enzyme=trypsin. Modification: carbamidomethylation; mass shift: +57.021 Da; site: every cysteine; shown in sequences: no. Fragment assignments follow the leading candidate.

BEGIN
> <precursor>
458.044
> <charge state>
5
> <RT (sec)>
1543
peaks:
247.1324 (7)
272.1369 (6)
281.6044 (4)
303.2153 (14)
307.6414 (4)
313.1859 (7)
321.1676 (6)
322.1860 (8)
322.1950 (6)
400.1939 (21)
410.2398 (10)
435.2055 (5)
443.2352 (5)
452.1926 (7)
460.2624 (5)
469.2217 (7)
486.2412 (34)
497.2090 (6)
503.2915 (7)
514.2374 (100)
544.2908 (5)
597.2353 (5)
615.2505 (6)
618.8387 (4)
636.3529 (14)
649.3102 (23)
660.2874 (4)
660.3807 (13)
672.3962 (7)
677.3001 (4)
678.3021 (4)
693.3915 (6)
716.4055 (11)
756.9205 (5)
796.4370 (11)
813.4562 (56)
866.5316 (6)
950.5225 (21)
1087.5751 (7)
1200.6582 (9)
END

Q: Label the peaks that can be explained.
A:
- 303.2153: y2 +KR
- 503.2915: y4 +AE
- 716.4055: y6 +NV
- 813.4562: y7 +P
- 950.5225: y8 +H
- 1087.5751: y9 +H
- 544.2908: y9(2+)
- 1200.6582: y10 +I
- 636.3529: y11(2+) +A
- 756.9205: y14(2+) +GAI
- 272.1369: b2 +RD
- 400.1939: b3 +Q
- 514.2374: b4 +N
- 677.3001: b5 +Y
- 796.4370: y7-17
- 497.2090: b4-17
- 486.2412: a4
- 313.1859: int(GAIA)
- 322.1860: int(AIH)
- 410.2398: int(PGAIA)

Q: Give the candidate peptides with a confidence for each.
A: RDQNYPGAIAIHHPNVAEKR
Est. probability: 0.99
Could also be: none in contention

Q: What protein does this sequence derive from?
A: Protease 1 (P15636, Achromobacter lyticus), residues 342 to 361.

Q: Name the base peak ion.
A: m/z 514.2374 represents b4, namely the first 4 residues (RDQN), charge 1+.